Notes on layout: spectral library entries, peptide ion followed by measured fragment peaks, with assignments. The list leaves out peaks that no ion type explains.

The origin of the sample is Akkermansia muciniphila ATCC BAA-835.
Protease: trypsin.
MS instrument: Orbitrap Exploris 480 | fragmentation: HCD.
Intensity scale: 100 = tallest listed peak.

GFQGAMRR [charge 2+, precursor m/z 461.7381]
{101.071, 48} = imm. Q, {112.087, 19} = imm. R-NH3, {120.081, 35} = imm. F, {175.119, 55} = y1, {177.102, 100} = a2
{205.097, 27} = b2, {276.135, 5} = int FQ, {295.664, 9} = y5²⁺, {314.194, 10} = y2-NH3, {333.156, 7} = b3
{351.179, 28} = y6-NH3²⁺, {359.692, 43} = y6²⁺, {416.204, 12} = int GAMR, {433.226, 22} = y7²⁺, {445.235, 12} = y3-NH3
{452.732, 16} = precursor-H2O²⁺, {453.225, 28} = precursor-NH3²⁺, {516.267, 12} = y4-NH3, {533.298, 6} = y4, {573.293, 82} = y5-NH3
{590.318, 33} = y5, {701.351, 50} = y6-NH3, {718.379, 16} = y6, {720.356, 5} = a7, {748.357, 22} = b7
Confidence: 0.99

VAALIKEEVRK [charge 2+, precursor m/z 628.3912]
{129.102, 19} = y1-H2O, {143.118, 14} = a2, {171.113, 33} = b2, {242.150, 71} = b3, {256.166, 9} = int AAL
{327.239, 27} = a4, {355.234, 43} = b4, {369.249, 9} = int AALI, {394.734, 8} = y6²⁺, {402.285, 20} = y3
{451.276, 10} = y7²⁺, {468.320, 9} = b5, {507.819, 17} = y8²⁺, {531.325, 13} = y4, {543.338, 41} = y9²⁺
{555.339, 11} = b10²⁺, {578.856, 34} = y10²⁺, {619.881, 10} = precursor-NH3²⁺, {660.367, 60} = y5, {788.463, 100} = y6
{854.497, 8} = b8, {901.547, 72} = y7, {1014.632, 17} = y8, {1085.669, 18} = y9
Confidence: 0.99